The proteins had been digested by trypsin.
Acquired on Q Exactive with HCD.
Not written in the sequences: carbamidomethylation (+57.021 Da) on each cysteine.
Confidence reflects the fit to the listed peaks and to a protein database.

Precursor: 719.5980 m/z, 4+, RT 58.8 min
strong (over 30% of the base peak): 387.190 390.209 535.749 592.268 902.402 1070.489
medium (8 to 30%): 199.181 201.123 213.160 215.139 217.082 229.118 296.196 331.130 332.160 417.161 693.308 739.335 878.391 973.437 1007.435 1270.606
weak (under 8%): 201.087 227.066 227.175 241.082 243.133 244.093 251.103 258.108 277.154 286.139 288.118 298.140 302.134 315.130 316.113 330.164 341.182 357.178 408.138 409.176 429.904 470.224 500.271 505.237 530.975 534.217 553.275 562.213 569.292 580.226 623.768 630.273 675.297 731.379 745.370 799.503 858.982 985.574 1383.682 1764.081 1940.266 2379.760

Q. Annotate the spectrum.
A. 390.21 = y3 +SQR, 505.24 = y4 +D, 592.27 = y5 +S, 739.34 = y6 +F, 902.40 = y7 +Y, 973.44 = y8 +A, 1070.49 = y9 +P, 535.75 = y9^2, 1270.61 = y11 +TV, 1383.68 = y12 +I, 302.13 = b3 +TAE, 417.16 = b4 +D, 580.23 = b5 +Y, 693.31 = b6 +L, 878.39 = b8 +GQ, 1007.44 = b9 +E, 562.21 = b5-H2O, 675.30 = b6-H2O, 201.09 = int(AE), 201.12 = int(VT), 213.16 = int(VI), 215.14 = int(IT), 217.08 = int(TD), 229.12 = int(EV), 258.11 = int(QE), 277.15 = int(YL), 286.14 = int(DAV), 288.12 = int(TDA), 315.13 = int(GQE), 316.11 = int(AED), 330.16 = int(EVT), 332.16 = int(PAY), 357.18 = int(QEV), 387.19 = int(VTDA), 408.14 = int(EDY)

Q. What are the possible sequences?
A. TAEDYLGQEVTDAVITVPAYFSDSQR - very strong